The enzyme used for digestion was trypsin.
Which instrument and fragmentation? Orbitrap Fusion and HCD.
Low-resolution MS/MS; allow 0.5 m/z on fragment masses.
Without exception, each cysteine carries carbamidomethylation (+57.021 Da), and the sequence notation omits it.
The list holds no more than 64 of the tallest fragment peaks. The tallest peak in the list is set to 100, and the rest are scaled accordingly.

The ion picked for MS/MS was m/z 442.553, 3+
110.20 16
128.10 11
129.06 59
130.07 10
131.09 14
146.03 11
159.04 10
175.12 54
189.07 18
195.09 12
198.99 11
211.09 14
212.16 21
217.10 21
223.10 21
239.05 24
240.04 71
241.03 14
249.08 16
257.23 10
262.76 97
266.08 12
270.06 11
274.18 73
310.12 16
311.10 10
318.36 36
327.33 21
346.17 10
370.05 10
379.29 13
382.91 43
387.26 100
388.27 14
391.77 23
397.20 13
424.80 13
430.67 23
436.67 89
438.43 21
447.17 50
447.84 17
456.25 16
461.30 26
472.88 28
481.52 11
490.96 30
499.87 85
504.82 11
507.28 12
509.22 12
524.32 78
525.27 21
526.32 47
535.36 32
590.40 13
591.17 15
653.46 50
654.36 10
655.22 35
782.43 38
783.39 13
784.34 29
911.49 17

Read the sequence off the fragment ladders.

The neutral mass calculated from the precursor m/z 442.553 and charge 3+ is 1324.637 Da.

y ladder, starting at 19.018 for water plus a proton, read from the C-terminus:
y1 175.12: +156.10 = R
y2 274.18: +99.06 = V
y3 387.26: +113.08 = L/I
y4 524.32: +137.06 = H
y5 653.46: +129.14 = E
y6 782.43: +128.97 = E
y7 911.49: +129.06 = E
Subtract the last y ion from the whole peptide (MH+): 414.15 = an unassigned stretch

These singly charged ions give only part of the sequence: [414.15 Da]EEEHLVR. Any L could be I.

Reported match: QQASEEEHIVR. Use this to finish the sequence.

QQAS weighs 414.186, for the gap of 414.15.
Total: 1324.637 Da calculated, 1324.637 Da from the precursor.

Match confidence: 99%
Explained peaks: immonium H = 110.20 | y_1 = 175.12 | b_2 or y_2-NH3 = 257.23 | y_4²⁺ = 262.76 | y_2 = 274.18 | b_3-H2O = 310.12 | y_5²⁺ = 327.33 | y_3 = 387.26 | y_3 M+1 = 388.27 | y_6²⁺ = 391.77 | b_4-H2O = 397.20 | precursor-H2O³⁺ = 436.67 | y_7²⁺ = 456.25 | b_8-H2O²⁺ = 461.30 | y_8²⁺ = 499.87 | y_4-NH3 = 507.28 | y_4 = 524.32 | y_4 M+1 = 525.27 | y_9²⁺ = 535.36 | y_5 = 653.46 | y_5 M+1 = 654.36 | y_6 = 782.43 | y_6 M+1 = 783.39 | b_7-H2O = 784.34 | y_7 = 911.49